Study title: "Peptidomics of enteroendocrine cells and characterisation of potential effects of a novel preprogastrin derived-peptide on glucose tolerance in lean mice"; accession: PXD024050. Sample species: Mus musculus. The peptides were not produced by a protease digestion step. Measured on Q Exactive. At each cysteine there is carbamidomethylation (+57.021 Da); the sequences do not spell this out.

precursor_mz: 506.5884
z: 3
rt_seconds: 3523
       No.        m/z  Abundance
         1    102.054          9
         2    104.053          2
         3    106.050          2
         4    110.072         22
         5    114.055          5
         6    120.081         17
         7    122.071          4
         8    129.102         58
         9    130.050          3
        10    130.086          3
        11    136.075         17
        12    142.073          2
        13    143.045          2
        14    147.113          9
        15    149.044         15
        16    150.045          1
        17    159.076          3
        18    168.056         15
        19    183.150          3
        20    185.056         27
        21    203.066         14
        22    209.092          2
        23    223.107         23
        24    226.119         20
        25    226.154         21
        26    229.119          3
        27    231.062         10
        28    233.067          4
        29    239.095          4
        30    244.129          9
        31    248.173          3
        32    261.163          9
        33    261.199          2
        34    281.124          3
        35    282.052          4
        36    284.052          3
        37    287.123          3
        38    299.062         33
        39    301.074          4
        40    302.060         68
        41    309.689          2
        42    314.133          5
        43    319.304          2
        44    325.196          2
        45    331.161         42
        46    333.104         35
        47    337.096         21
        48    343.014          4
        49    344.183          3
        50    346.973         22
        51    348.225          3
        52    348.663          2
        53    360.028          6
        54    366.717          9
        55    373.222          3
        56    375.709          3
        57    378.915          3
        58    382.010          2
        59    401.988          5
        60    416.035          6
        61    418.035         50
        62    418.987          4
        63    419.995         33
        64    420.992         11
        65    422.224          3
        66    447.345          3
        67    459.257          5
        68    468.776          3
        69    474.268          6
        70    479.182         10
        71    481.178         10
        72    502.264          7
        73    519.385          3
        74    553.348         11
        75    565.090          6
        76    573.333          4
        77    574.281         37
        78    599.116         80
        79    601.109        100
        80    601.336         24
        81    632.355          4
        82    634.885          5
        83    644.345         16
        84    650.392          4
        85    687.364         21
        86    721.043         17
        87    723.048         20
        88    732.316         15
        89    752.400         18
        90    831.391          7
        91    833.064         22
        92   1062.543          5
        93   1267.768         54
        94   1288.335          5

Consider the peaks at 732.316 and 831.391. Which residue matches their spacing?
Gap of 99.075 observed, consistent with residue mass 99.068 for valine (V).

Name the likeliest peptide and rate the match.
DDPKFEVIDKPQS
Match probability: 99%

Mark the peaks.
106.05 -> y1 | 331.16 -> y3 | 459.26 -> y4 | 574.28 -> y5 | 687.36 -> y6 | 344.18 -> y6^2 | 1062.54 -> y9 | 644.35 -> y11^2 | 231.06 -> b2 | 732.32 -> b6 | 831.39 -> b7 | 314.13 -> y3-NH3 | 203.07 -> a2 | 102.05 -> E immonium | 120.08 -> F immonium

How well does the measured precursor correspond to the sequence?
The m/z should be 506.5876 in theory, so the error is +1.6 ppm.